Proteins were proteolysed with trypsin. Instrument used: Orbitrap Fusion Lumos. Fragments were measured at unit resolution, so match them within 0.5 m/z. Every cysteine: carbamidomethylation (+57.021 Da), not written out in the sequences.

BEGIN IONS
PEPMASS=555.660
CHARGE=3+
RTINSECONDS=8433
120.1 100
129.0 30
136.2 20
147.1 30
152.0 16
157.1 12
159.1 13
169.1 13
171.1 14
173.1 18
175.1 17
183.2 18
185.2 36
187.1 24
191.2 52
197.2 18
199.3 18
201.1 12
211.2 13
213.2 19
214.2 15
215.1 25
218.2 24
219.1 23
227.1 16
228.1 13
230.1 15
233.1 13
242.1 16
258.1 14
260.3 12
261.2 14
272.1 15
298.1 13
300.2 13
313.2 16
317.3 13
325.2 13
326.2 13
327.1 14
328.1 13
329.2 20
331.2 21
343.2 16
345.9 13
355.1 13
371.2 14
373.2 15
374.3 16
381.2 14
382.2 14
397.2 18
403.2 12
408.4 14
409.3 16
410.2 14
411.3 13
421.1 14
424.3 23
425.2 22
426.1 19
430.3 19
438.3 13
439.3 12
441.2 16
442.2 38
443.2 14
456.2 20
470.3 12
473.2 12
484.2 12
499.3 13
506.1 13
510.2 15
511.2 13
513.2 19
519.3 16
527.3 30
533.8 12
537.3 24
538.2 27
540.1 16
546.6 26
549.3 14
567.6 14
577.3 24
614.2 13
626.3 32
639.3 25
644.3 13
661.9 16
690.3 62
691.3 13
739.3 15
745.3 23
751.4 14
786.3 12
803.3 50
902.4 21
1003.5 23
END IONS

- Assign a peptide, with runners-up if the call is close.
  AFTTQLTVLLM[Oxidation]LVAK (99%)

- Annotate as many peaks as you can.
  F immonium (120.1), y6 (690.3), a2 (191.2), y7 (803.3), y1-18 (129.0), y1 (147.1), y2 (218.2), y5 (577.3), y9 (1003.5), y8 (902.4), y4 (430.3), b5 (549.3), b4 (421.1), b7(2+) (382.2), b6-18 (644.3), y6+i (691.3), y3 (317.3), y2-17 or b2-18 (201.1)

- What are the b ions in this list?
  b4, b5 and b7.

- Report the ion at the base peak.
  For m/z 120.1, the assignment is F immonium: the immonium ion of phenylalanine.

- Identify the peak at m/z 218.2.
  m/z 218.2 represents y2, namely the last 2 residues (AK), charge 1+.